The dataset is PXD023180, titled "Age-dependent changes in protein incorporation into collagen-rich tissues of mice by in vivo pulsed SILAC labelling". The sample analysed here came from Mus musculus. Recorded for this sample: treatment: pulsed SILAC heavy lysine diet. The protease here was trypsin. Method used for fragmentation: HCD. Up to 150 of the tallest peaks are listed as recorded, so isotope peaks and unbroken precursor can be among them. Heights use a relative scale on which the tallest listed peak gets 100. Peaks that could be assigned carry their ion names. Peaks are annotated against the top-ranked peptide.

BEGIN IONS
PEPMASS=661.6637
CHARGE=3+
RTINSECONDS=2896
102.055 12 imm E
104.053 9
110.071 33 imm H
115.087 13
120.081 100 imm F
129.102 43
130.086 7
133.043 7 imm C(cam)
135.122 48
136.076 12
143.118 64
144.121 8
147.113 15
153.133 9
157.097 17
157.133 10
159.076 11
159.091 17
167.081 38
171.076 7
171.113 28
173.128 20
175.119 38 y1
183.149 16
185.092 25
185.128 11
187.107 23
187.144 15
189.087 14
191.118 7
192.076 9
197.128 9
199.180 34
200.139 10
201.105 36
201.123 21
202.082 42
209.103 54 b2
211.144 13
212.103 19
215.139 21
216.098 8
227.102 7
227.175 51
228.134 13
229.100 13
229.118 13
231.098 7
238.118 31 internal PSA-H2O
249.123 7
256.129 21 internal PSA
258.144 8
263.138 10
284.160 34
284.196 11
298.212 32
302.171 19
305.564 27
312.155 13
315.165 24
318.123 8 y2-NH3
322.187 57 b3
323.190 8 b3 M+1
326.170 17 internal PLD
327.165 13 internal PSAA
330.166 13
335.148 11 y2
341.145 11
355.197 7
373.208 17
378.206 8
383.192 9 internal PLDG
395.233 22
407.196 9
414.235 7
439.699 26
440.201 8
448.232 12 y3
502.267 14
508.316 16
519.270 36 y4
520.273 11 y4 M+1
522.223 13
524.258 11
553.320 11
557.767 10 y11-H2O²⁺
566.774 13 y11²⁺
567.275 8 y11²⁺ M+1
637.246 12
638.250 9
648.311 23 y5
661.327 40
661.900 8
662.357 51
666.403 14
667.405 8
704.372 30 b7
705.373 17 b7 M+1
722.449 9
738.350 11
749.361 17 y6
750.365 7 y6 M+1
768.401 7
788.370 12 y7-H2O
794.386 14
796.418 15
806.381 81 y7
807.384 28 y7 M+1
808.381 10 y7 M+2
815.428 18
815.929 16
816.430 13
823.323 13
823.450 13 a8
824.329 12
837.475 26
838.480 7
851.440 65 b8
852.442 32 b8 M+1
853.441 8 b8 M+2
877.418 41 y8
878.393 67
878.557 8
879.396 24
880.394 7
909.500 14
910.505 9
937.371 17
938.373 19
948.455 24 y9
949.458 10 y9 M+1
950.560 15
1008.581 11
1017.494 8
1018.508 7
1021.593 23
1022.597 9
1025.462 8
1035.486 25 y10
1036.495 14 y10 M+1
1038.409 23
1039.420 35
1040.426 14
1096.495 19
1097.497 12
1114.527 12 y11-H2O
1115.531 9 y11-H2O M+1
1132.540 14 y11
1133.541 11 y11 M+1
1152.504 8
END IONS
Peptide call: AHLPLDGFPSAAGTEALC(cam)R - very high
Elemental formula: C86H135N25O27S | Calculated mass: 1981.9680 Da | Backbone bonds with an ion: 14 of 18 | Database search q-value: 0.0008 | Organism: Mus musculus | Order not fixed by the main ion series: A1-H2, P4-G7